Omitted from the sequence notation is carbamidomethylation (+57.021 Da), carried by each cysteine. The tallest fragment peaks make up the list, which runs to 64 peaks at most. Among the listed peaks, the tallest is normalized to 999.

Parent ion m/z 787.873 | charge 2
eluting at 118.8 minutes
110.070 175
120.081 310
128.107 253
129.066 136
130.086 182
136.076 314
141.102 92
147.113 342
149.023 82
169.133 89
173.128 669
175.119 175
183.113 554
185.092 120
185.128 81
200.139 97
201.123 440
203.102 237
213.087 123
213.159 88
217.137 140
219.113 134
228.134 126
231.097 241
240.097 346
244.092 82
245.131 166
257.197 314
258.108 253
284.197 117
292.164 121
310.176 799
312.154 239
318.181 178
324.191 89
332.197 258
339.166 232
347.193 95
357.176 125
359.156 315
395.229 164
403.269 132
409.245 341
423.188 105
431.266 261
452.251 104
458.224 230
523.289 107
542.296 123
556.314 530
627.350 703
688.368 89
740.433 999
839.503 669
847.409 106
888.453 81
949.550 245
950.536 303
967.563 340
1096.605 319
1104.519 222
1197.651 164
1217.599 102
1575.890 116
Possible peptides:
- APSEDYYFNEVIK | tentative, 60%
Precursor neutral mass: 1573.731 Da
Peak assignments: imm. F at 120.08; y1-NH3 at 130.09; imm. Y at 136.08; a2 at 141.10; y1 at 147.11; a3 at 228.13

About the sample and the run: The sample analysed here came from Schistosoma mansoni. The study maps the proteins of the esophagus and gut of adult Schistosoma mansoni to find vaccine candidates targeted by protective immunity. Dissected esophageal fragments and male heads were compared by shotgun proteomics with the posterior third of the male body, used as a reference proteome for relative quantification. Experimental condition: material: male head; time: adult, 45 days after mouse infection; sex: male. Digestion was done with trypsin.